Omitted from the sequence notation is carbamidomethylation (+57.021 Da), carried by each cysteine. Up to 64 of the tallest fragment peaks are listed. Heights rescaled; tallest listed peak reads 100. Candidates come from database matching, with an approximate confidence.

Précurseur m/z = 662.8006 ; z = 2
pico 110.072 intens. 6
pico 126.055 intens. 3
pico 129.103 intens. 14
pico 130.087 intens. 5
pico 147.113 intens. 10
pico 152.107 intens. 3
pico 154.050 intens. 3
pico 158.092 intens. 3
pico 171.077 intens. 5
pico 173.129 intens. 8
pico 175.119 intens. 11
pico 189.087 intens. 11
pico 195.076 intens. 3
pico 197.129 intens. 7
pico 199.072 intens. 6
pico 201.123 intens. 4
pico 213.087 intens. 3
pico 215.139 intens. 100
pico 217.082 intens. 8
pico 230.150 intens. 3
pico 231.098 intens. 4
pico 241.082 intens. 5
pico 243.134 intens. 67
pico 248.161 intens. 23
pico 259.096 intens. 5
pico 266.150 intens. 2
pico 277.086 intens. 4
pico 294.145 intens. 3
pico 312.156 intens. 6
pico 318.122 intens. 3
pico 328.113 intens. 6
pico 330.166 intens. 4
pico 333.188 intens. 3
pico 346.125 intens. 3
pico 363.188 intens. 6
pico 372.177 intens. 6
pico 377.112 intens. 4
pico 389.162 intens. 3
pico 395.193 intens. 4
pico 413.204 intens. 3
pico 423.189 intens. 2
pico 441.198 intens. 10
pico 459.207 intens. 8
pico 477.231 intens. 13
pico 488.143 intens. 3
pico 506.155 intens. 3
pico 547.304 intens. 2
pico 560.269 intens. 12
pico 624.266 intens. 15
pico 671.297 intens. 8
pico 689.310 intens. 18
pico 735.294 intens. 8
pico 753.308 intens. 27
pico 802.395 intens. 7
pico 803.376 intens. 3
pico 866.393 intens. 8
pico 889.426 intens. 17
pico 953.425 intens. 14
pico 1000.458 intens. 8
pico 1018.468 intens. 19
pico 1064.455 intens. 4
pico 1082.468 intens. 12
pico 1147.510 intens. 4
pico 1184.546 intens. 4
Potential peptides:
- LEESIEM(+15.99)NDTK | 0.99
PTMs: oxidation on M7; Chemical formula: C53H89N13O24S; Intensity explained: 81%; Bond coverage: 9 of 10; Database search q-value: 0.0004; Neutral mass: 1323.587 Da
Assignments: 129.103 = y1-H2O+ | 130.087 = y1-NH3+ | 147.113 = y1+ | 173.129 = internal SI-CO | 189.087 = internal ES-CO | 199.072 = internal ES-H2O | 201.123 = internal SI | 215.139 = a2+ | 217.082 = internal ES | 230.150 = y2-H2O+ | 243.134 = b2+ | 248.161 = y2+ | 277.086 = internal EM(+15.99) | 312.156 = internal ESI-H2O | 328.113 = internal EES-H2O | 330.166 = internal ESI | 346.125 = internal EES | 363.188 = y3+ | 372.177 = b3+ | 377.112 = internal M(+15.99)ND | 441.198 = b4-H2O+ | 459.207 = b4+ | 477.231 = y4+ | 506.155 = internal EM(+15.99)ND | 560.269 = y5-CH4SO+ | 624.266 = y5+ | 689.310 = y6-CH4SO+ | 735.294 = y6-H2O+ | 753.308 = y6+ | 802.395 = y7-CH4SO+ | 866.393 = y7+ | 889.426 = y8-CH4SO+ | 953.425 = y8+ | 1018.468 = y9-CH4SO+ | 1064.455 = y9-H2O+ | 1082.468 = y9+ | 1147.510 = y10-CH4SO+

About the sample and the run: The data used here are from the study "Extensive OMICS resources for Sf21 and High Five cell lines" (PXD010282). The study covers Spodoptera frugiperda and Trichoplusia ni. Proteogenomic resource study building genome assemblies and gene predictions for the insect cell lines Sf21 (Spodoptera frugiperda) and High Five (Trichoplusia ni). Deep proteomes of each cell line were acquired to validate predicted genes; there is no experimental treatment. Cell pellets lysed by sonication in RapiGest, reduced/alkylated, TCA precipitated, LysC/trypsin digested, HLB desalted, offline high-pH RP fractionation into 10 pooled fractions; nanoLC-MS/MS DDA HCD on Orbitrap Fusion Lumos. Sample details: strain: Sf21; material: cells; extract: tryptic peptides, high pH reversed-phase prefractionated; method: MaxQuant Andromeda peak list, HCD FTMS. Proteins were digested with trypsin. The software merged each recognised isotope cluster into one peak at charge 1.